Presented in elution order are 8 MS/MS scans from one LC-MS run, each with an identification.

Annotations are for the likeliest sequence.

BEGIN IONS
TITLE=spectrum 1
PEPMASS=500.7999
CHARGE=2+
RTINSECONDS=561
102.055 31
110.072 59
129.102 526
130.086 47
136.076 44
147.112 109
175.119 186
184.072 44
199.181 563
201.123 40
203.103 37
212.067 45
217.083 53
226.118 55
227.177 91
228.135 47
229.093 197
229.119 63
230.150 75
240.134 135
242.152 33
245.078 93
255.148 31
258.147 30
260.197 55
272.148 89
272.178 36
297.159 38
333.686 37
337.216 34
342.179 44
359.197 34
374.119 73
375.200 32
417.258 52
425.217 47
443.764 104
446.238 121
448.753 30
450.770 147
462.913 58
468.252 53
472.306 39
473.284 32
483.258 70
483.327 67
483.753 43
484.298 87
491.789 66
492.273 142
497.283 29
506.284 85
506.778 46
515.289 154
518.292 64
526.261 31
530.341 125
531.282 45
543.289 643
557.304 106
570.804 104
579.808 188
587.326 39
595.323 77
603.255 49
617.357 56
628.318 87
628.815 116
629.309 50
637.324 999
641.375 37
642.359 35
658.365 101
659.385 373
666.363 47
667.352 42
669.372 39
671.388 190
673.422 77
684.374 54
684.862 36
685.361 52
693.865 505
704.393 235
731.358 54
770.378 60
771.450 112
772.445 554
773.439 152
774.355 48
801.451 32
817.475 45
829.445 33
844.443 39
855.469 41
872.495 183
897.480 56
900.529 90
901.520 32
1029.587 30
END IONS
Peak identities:
175.119 → y1
473.284 → y4
587.326 → y5
658.365 → y6
771.450 → y7
872.495 → y8
230.150 → b2
855.469 → y8-NH3
491.789 → p-H2O++
Potential peptides:
1. KTIANGLQR - 0.90
Error: +2.7 ppm
Bond coverage: 6 of 8
Taxon: Cellulophaga lytica
Residues whose order the peaks leave open: G6-Q8
Likely interfering peptide: LLDEEKTKPAAER/3 at m/z 500.61, with b2 227.177, y3 375.200, y4 446.238, y5 543.289, y6 671.388, y8 900.529

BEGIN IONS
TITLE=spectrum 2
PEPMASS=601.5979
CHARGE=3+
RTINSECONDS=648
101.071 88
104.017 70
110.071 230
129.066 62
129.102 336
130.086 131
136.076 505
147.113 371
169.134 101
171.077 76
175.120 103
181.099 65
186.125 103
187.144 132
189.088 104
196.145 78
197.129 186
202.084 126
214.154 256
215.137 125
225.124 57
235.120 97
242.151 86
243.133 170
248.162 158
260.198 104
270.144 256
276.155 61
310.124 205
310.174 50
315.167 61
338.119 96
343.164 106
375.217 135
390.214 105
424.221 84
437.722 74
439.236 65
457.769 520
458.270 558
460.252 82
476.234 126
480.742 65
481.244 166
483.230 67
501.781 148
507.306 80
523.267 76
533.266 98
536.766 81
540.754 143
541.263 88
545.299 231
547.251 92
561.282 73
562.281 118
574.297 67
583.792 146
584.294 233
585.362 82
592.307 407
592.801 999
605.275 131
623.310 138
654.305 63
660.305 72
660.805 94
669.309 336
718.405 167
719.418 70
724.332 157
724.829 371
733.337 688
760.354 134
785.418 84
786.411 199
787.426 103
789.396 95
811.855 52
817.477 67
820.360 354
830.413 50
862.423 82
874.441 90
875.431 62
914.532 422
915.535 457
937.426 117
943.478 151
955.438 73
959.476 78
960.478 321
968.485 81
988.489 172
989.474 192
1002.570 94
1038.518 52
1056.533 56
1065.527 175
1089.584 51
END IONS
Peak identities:
175.120 → y1
623.310 → y5
390.214 → y6++
476.234 → y8++
540.754 → y9++
605.275 → y10++
669.309 → y11++
733.337 → y12++
820.360 → y13++
338.119 → b2
660.305 → y11-H2O++
660.805 → y11-NH3++
724.332 → y12-H2O++
724.829 → y12-NH3++
811.855 → y13-NH3++
310.124 → a2
101.071 → immonium Q
136.076 → immonium Y
Potential peptides:
1. YC[+71.0371]QQEEGDRPYTSR - 0.90
Taxon: Cellulophaga lytica

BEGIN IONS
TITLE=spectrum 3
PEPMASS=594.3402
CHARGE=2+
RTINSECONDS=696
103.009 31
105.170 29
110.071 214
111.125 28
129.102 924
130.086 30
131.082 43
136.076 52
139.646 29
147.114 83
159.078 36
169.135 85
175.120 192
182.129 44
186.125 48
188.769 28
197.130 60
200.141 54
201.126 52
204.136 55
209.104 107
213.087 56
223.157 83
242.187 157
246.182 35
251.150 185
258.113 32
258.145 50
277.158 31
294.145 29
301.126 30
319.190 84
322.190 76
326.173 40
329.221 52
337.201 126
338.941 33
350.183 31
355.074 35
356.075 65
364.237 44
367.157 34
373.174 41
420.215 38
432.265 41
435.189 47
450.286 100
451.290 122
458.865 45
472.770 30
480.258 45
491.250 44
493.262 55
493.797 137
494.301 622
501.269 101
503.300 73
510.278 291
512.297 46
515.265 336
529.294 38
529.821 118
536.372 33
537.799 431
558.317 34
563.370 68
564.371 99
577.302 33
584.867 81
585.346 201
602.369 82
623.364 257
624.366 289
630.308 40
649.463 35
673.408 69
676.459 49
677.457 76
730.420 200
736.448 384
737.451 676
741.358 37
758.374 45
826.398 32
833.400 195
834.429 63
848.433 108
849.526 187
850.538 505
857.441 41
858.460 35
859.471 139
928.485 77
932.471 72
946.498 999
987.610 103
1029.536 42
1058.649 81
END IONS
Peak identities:
175.120 → y1
432.265 → y4
503.300 → y5
602.369 → y6
673.408 → y7
337.201 → y7++
730.420 → y8
859.471 → y9
946.498 → y10
537.799 → y11++
242.187 → b2
329.221 → b3
928.485 → y10-H2O
529.294 → y11-NH3++
585.346 → p-H2O++
258.145 → int(VAS)
Potential peptides:
1. IKSEGAVASGIR - 0.99
Error: -1.0 ppm
Bond coverage: 9 of 11
Taxon: Cellulophaga lytica
Residues whose order the peaks leave open: S9-I11
Likely interfering peptide: KAHLILPTHR/2 at m/z 593.37, with b2 200.141, b4 450.286, y4 510.278, b5 563.370, y5 623.364, b6 676.459, y6 736.448

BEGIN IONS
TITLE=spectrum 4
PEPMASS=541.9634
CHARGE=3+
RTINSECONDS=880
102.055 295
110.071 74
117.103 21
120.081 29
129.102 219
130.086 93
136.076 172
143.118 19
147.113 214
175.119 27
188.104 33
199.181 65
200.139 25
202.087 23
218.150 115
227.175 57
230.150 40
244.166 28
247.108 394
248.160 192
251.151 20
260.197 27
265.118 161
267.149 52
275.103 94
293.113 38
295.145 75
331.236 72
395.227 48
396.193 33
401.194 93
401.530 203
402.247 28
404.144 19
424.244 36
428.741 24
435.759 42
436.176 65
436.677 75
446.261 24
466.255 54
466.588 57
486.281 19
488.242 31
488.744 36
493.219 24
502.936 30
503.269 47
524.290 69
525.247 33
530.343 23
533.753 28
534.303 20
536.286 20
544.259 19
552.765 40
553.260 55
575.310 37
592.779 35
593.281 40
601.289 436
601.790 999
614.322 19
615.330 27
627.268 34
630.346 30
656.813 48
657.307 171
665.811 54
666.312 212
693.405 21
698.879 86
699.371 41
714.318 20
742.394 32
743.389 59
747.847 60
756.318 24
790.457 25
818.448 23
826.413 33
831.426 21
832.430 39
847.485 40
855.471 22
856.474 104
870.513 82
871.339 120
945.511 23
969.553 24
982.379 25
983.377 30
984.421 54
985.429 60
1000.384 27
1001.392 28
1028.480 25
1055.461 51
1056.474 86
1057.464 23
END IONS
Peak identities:
175.119 → y1
402.247 → y4
530.343 → y5
693.405 → y6
790.457 → y7
847.485 → y8
424.244 → y8++
630.346 → y12++
698.879 → y13++
466.255 → y13+++
593.281 → b5
200.139 → a2
536.286 → p-NH3+++
110.071 → immonium H
136.076 → immonium Y
466.588 → y13+++ M+1
Potential peptides:
1. VQHNNALGPYKGGLR - 0.90
Error: +2.6 ppm
Bond coverage: 9 of 14
Taxon: Cellulophaga lytica
Residues whose order the peaks leave open: V1-Q2, A6-L7, G12-L14

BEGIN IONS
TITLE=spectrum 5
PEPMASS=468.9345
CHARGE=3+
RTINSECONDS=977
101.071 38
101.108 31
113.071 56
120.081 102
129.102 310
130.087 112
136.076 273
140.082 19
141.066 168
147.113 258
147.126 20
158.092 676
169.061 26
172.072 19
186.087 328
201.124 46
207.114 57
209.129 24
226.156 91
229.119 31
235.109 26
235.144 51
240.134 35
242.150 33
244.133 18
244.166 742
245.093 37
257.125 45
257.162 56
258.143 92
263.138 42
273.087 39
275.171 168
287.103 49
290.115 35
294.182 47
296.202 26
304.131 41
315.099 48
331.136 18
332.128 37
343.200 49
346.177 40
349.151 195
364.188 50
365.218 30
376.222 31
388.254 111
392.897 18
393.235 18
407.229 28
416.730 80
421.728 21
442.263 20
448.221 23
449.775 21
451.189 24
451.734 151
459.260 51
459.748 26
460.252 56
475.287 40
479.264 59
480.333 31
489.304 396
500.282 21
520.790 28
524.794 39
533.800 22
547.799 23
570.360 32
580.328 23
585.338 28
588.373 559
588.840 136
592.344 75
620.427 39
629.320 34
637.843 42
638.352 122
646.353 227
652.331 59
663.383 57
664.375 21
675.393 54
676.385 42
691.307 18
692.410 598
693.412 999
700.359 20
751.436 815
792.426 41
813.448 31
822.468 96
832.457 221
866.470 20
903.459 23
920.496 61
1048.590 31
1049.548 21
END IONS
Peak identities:
147.113 → y1
294.182 → y2
365.218 → y3
479.264 → y4
240.134 → y4++
592.344 → y5
663.383 → y6
792.426 → y7
1048.590 → y9
524.794 → y9++
588.840 → y10++
392.897 → y10+++
646.353 → y11++
229.119 → b2
813.448 → b7
407.229 → b7++
520.790 → b9++
129.102 → y1-H2O
130.087 → y1-NH3
903.459 → y8-NH3
580.328 → y10-NH3++
637.843 → y11-NH3++
547.799 → b10-NH3++
201.124 → a2
101.071 → immonium Q
101.108 → immonium K
120.081 → immonium F
393.235 → y10+++ M+1
Potential peptides:
1. LDKKQEALNAFK - 0.99
Error: +3.1 ppm
Bond coverage: 10 of 11
Taxon: Cellulophaga lytica
Residues whose order the peaks leave open: K4-Q5
Likely interfering peptide: NAYVTIQK/2 at m/z 468.76, with b2 186.087, y2 275.171, b3 349.151, y3 388.254, b4 448.221, y4 489.304, y5 588.373, y6 751.436, y7 822.468

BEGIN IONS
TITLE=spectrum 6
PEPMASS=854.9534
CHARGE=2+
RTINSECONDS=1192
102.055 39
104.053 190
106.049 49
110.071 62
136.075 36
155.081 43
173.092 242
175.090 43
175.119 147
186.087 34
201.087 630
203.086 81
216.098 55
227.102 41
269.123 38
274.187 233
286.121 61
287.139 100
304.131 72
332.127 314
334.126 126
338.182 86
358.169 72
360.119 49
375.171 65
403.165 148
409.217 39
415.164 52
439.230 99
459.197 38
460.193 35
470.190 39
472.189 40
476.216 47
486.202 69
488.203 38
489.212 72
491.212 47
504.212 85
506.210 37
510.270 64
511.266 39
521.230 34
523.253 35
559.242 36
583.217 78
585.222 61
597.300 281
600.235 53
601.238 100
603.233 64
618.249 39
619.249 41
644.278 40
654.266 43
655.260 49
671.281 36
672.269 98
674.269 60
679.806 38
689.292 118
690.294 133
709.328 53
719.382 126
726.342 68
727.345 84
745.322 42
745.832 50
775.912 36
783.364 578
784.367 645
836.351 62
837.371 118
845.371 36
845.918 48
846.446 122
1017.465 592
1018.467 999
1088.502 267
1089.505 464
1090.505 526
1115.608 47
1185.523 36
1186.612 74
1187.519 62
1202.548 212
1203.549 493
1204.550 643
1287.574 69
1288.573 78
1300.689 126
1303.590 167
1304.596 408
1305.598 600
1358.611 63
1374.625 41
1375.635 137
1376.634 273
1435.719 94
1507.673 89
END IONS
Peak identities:
175.119 → y1
274.187 → y2
1115.608 → y9
1300.689 → y11
719.382 → y12++
775.912 → y13++
409.217 → b4
523.253 → b5
709.328 → b7
837.371 → b8
1435.719 → b13
846.446 → p-NH3++
102.055 → immonium E
110.071 → immonium H
Potential peptides:
1. ASLHNADQIEKLDVR - 0.90
Error: +1.1 ppm
Bond coverage: 9 of 14
Taxon: Cellulophaga lytica
Residues whose order the peaks leave open: A1-S2, I9-D13

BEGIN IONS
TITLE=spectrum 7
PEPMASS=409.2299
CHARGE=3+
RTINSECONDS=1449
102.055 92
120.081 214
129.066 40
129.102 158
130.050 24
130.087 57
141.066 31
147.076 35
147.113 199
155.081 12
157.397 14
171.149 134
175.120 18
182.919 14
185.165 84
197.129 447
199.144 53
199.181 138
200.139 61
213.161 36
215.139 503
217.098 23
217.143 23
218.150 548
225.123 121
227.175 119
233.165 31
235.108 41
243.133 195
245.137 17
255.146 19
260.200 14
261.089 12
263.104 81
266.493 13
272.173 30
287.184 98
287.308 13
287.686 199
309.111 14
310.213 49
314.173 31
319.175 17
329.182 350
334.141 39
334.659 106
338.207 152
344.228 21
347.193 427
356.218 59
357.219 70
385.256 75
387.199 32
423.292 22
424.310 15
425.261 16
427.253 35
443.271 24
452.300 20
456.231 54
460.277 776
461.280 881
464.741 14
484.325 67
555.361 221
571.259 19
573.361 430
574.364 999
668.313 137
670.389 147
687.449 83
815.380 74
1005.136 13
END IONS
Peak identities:
175.120 → y1
319.175 → y3
456.231 → y4
571.259 → y5
668.313 → y6
334.659 → y6++
815.380 → y7
199.144 → b2
171.149 → a2
120.081 → immonium F
Potential peptides:
1. VVVIFPDHGSR - 0.90
Error: +5.2 ppm
Bond coverage: 7 of 10
Taxon: Cellulophaga lytica
Residues whose order the peaks leave open: V3-I4, G9-S10
Likely interfering peptide: ELLLEAK/2 at m/z 408.25, with y1 147.113, y2 218.150, b2 243.133, y3 347.193, b3 356.218, y4 460.277, y5 573.361

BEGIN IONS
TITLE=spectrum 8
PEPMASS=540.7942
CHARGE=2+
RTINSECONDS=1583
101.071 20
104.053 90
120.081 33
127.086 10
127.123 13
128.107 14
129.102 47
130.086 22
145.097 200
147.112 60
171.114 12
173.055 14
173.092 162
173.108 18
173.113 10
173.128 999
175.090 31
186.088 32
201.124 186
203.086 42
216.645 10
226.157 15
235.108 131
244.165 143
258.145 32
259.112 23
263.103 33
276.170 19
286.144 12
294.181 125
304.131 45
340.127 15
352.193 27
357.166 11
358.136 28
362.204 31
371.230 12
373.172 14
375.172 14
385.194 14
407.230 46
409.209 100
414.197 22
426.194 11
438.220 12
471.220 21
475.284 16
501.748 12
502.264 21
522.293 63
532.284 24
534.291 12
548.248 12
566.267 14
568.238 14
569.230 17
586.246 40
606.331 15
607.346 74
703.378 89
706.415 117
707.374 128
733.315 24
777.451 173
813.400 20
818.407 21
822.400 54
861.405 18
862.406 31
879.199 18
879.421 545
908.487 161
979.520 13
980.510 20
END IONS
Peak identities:
147.112 → y1
244.165 → y2
407.230 → y3
607.346 → y5
706.415 → y6
777.451 → y7
908.487 → y8
979.520 → y9
173.092 → b2
304.131 → b3
375.172 → b4
129.102 → y1-H2O
130.086 → y1-NH3
226.157 → y2-H2O
145.097 → a2
532.284 → p-NH3++
371.230 → int(AVSL)
104.053 → immonium M
Potential peptides:
1. TAMAVSLYPK - 0.99
Error: +4.9 ppm
Bond coverage: 8 of 9
Taxon: Cellulophaga lytica
Residues whose order the peaks leave open: S6-L7
Likely interfering peptide: SLGDGQIDFK/2 at m/z 540.27, with b2 201.124, b3 258.145, y2 294.181, b4 373.172, y3 409.209, y4 522.293, y6 707.374, y7 822.400, y8 879.421

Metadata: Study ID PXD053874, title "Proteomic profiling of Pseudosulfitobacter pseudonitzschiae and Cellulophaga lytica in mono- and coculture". Organisms in this study: Cellulophaga lytica and Pseudosulfitobacter pseudonitzschiae. Recorded for this sample: material: cells from agar colonies; medium: RMAR agar (1.2% agar). Proteins were proteolysed with trypsin. Instrument: Orbitrap Exploris 480 (fragmentation by HCD).